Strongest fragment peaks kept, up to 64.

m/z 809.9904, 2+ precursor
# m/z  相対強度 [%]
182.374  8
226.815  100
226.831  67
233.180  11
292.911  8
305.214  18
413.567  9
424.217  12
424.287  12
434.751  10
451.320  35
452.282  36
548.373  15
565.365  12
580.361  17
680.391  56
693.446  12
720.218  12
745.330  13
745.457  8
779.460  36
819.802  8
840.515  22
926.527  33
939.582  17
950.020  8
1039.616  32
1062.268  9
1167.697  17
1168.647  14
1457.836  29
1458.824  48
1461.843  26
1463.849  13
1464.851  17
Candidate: (tmtpro)-FLDVFIEK(tmtpro), 99%
Modifications: a TMTpro tag on the N-terminus and a TMTpro tag on K8
Theoretical neutral mass: 1617.9627 Da
Measured neutral mass: 1617.966 Da
Order not shown by the fragments: none
What each peak is: 305.214 whole tag | 424.287 a1 | 451.320 y1 | 452.282 b1 | 565.365 b2 | 580.361 y2 | 680.391 b3 | 693.446 y3 | 779.460 b4 | 840.515 y4 | 926.527 b5 | 939.582 y5 | 1039.616 b6 | 1167.697 y7 | 1168.647 b7

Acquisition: For digestion, trypsin was used. Which instrument? Orbitrap Fusion Lumos.